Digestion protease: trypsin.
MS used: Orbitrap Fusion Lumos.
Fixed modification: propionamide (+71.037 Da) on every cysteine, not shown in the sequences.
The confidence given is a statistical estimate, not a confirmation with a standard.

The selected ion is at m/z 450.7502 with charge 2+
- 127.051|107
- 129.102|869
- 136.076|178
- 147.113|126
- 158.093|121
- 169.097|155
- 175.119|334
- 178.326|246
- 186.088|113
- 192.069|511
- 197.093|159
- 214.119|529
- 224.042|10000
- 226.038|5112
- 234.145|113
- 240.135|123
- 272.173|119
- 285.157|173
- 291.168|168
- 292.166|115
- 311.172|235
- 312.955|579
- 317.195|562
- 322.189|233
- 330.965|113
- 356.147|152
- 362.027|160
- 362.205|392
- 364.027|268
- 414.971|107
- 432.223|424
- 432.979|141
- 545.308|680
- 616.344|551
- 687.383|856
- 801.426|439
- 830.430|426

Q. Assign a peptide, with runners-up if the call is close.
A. VNAALDAAR
Estimated confidence: very strong

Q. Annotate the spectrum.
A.
y1-NH3	158.093
y1	175.119
b2-NH3	197.093
b2	214.119
b3	285.157
y3	317.195
y4	432.223
y5	545.308
y6	616.344
y7	687.383
y8	801.426